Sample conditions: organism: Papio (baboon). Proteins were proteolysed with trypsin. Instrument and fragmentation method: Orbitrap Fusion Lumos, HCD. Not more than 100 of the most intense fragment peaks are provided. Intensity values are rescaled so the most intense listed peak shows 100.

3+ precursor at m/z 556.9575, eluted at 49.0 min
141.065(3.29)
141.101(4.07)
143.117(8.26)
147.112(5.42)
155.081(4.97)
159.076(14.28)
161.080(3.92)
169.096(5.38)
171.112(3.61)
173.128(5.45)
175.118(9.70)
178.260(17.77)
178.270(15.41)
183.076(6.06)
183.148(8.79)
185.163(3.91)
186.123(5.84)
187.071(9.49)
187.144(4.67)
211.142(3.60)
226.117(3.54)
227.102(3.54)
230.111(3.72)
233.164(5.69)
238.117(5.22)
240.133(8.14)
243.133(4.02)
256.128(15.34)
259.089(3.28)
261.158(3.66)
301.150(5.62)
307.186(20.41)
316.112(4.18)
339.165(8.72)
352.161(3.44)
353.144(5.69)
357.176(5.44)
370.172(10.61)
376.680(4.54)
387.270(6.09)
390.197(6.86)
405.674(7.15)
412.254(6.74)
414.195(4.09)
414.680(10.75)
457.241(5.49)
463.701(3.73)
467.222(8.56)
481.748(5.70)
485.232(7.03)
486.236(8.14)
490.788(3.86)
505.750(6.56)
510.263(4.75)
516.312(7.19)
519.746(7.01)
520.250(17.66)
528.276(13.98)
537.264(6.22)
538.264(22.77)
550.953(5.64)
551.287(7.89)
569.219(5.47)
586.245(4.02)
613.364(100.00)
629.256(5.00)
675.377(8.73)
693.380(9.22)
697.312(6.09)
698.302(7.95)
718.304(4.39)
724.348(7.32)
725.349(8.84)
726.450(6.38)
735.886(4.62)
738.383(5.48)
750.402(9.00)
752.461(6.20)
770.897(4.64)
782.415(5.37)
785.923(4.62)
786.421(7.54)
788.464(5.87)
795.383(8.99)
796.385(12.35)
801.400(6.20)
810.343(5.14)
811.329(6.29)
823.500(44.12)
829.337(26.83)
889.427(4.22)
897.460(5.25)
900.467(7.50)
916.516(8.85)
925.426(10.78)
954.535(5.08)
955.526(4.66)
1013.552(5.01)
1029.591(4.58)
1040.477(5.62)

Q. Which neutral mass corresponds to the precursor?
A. With 1.00728 as the proton mass, (m/z − 1.00728) × 3 = 1667.851 Da.

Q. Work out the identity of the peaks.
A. {"y1+ +R": 175.118, "y3+ +LV": 387.270, "y4+ +E": 516.312, "y5+ +P": 613.364, "y5++": 307.186, "y6+ +L": 726.450, "y7+ +P": 823.500, "y7++": 412.254, "y8+ +M": 954.535, "y13++": 770.897, "b2-NH3+": 183.076, "b5-H2O+": 569.219, "b6-H2O+": 697.312, "b6-NH3+": 698.302, "b7-NH3+": 829.337, "b7-H2O++": 414.680, "b8-NH3++": 463.701, "b9-H2O++": 519.746, "a3+": 301.150, "prec-H2O+++": 550.953, "internal EKMP": 486.236, "prec-H2O+++ 13C": 551.287}

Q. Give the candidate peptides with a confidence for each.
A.
1. QAEEEKMPLPELVR (confidence 99%)

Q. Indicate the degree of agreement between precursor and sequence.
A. We calculate m/z 556.9590, so the error is -2.7 ppm.

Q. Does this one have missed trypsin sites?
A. Missed after K6; count 1.